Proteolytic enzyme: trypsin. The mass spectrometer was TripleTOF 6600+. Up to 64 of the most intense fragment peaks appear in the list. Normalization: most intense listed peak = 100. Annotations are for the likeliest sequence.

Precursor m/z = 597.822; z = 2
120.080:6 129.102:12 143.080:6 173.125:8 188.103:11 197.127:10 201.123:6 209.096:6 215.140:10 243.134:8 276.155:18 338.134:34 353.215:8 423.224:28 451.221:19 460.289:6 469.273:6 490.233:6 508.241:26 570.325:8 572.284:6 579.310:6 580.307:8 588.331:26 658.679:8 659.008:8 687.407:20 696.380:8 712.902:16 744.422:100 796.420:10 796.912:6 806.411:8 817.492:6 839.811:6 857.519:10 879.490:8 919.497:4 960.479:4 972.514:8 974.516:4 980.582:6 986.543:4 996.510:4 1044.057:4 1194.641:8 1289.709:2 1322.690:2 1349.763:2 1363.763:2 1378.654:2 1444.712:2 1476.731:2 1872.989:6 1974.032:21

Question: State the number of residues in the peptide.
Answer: Peptide length = 11 residues.

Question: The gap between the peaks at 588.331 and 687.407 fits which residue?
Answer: The match is valine (V): gap 99.076, residue mass 99.068.

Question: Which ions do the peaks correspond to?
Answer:
| m/z | ion |
|---|---|
| 744.422 | y7 |
| 338.134 | b3 |
| 423.224 | a4 |
| 508.241 | b5 |
| 588.331 | y5 |
| 687.407 | y6 |
| 451.221 | b4 |
| 276.155 | y2 |
| 129.102 | y1-18 |
| 215.140 | int. EI-28 |
| 857.519 | y8 |
| 806.411 | b8 |
| 570.325 | y5-18 |
| 243.134 | int. EI |
| 1194.641 | precursor |
| 209.096 | b2 |
| 490.233 | b5-18 |
| 919.497 | b9 |
| 986.543 | y9 |

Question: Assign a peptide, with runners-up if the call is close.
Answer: [-17.0265]-QPEIGVQAIEK
Match probability: 0.99